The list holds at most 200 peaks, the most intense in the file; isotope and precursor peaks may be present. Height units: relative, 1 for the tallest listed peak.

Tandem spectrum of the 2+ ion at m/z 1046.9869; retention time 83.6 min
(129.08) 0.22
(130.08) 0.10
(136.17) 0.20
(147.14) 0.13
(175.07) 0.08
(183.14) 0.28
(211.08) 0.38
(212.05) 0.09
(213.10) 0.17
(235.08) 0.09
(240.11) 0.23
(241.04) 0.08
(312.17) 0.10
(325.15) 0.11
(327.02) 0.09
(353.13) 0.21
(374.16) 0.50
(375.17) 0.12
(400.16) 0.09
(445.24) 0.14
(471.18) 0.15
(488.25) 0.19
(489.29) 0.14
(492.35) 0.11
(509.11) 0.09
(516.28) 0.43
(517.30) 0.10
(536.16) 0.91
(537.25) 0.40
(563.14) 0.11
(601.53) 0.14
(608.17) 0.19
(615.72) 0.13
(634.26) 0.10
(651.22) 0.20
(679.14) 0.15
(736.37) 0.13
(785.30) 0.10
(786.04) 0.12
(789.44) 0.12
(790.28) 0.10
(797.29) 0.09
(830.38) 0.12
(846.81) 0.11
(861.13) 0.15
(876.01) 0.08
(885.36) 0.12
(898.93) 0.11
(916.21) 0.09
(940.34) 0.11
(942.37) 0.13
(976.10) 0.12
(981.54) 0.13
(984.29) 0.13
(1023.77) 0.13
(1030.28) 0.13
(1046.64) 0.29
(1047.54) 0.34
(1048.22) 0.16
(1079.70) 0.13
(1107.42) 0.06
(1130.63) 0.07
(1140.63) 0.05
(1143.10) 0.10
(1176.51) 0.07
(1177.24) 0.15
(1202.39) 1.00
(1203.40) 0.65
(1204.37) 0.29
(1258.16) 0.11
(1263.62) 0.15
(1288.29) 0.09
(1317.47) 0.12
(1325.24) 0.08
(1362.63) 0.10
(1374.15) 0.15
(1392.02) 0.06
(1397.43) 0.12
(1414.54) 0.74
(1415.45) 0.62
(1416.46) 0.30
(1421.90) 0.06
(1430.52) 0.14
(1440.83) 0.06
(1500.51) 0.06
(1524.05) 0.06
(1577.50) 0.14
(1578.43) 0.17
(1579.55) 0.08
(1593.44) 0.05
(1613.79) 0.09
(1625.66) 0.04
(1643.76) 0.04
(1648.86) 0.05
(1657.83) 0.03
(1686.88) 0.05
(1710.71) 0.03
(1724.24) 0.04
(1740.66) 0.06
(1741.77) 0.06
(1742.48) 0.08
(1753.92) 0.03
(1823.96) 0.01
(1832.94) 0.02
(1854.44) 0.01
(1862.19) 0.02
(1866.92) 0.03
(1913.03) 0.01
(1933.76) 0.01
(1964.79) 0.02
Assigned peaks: 1202.39: y10, 536.16: y4, 1414.54: y12, 1203.40: y10 13C, 1415.45: y12 13C, 516.28: b5, 537.25: y4 13C, 240.11: b3, 353.13: b4, 136.17: immonium Y, 651.22: y5, 488.25: a5, 1578.43: y13 13C, 679.14: b6, 1577.50: y13, 942.37: y8, 976.10: y16++, 885.36: y7, 789.44: y13++, 1397.43: y12-NH3, 1317.47: y11, 325.15: a4, 517.30: b5 13C, 634.26: y5-NH3, 797.29: y6-NH3, 175.07: y1, 1740.66: y14, 1741.77: y14 13C, 1933.76: y16-NH3
Peptide call: AAPLYYPDPYGAYDPTYR
Confidence: 99%
Could also be: -
Modified residues: none
Elemental formula: C100H133N21O29
Monoisotopic mass: 2091.9578 Da
Error: +0.7 ppm
Matched intensity: 45%
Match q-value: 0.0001
Measured neutral mass: 2091.959 Da
Order not shown by the fragments: P9-Y10, A12-Y13, P15-Y17

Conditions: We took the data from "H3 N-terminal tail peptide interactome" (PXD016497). Source species: Xenopus laevis. For digestion, trypsin was used. Acquisition: HCD on Orbitrap Fusion. MS2 resolution: low (0.5 m/z tolerance).